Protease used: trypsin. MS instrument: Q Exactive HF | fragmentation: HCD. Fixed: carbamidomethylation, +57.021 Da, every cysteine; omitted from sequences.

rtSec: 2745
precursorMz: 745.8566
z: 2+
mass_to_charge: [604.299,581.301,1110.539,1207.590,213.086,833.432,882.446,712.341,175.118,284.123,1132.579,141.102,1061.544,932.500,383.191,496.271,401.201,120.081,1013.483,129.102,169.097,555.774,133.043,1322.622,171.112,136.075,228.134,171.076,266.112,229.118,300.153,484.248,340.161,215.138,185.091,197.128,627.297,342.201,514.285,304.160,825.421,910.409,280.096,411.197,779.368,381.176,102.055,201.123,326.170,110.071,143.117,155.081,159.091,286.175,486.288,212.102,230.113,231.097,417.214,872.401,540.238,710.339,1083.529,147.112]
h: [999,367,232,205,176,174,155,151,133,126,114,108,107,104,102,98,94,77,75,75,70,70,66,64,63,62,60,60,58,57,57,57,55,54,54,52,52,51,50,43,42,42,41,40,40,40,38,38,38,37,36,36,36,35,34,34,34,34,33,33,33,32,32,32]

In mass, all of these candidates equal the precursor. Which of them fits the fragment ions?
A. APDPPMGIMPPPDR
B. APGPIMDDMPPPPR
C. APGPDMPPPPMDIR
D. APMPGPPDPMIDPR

Candidate A, APDPPMGIMPPPDR. Matched ions (b and y): 18 for A, 4 for B, 5 for C and 4 for D.

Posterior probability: 99%
Identified fragments:
mz,ion
175.12,y(1) +R
484.25,y(4) +PPD
581.30,y(5) +P
712.34,y(6) +M
825.42,y(7) +I
882.45,y(8) +G
1013.48,y(9) +M
1110.54,y(10) +P
555.77,y(10)^2+
1207.59,y(11) +P
604.30,y(11)^2+
1322.62,y(12) +D
710.34,y(13)^2+ +P
169.10,b(2) +AP
284.12,b(3) +D
381.18,b(4) +P
779.37,b(8)
910.41,b(9) +M
266.11,b(3)-H2O
141.10,a(2)
143.12,internal GI-CO
171.11,internal GI
185.09,internal PD-CO
213.09,internal PD
627.30,internal PPMGIM